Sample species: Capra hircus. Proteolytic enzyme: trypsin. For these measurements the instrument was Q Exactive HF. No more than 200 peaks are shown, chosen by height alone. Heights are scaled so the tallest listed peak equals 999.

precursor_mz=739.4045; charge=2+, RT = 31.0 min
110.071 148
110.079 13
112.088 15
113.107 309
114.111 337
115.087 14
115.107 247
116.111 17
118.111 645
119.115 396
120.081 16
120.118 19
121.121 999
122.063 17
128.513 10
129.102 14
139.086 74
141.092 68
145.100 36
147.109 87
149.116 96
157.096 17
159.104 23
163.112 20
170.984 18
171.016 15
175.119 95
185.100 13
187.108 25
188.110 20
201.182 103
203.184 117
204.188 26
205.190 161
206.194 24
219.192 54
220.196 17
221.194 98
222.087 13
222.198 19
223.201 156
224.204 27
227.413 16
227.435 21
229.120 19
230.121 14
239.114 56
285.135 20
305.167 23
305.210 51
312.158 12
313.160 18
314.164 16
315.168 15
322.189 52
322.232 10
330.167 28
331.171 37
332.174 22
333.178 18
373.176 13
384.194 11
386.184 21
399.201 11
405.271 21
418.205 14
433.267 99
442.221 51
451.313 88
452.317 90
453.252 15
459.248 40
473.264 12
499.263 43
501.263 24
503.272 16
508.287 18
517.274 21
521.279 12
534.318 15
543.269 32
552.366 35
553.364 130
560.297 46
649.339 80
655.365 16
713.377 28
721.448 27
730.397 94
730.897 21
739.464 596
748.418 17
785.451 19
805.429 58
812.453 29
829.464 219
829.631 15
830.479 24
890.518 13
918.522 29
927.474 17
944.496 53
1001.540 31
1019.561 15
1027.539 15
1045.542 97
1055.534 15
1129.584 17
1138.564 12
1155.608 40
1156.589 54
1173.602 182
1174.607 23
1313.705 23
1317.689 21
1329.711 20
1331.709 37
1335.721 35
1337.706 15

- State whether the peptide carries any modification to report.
  Yes. To report: an iTRAQ 8-plex tag on the N-terminus.

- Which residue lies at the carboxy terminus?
  R, that is, arginine.

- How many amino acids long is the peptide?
  The peptide has 10 residues.

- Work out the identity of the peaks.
  imm H (110.07); imm R-NH3 (112.09); reporter (113.11); reporter (114.11); reporter (115.11); reporter (116.11); reporter (118.11); reporter (119.12); reporter (120.12); reporter (121.12); y1+ (175.12); y2-NH3+ (305.17); tag ion (305.21); y2+ (322.19); THF internal (386.18); a1+ (405.27); b1+ (433.27); y3-NH3+ (442.22); y3+ (459.25); ITHF internal (499.26); b2+ (534.32); y4-NH3+ (543.27); y4+ (560.30); b3+ (649.34); y5-H2O+ (655.37); y6-NH3+ (713.38); y6+ (730.40); b4+ (748.42); b5+ (805.43); y7-NH3+ (812.45); y7+ (829.46); a6+ (890.52); b6+ (918.52); y8-NH3+ (927.47); y8+ (944.50); b7-H2O+ (1001.54); b7+ (1019.56); y9-H2O+ (1027.54); y9+ (1045.54)

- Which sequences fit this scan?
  {"[+304.2054]-QTDVGITHFR": "99%"}

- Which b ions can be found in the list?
  b1, b2, b3, b4, b5, b6 and b7.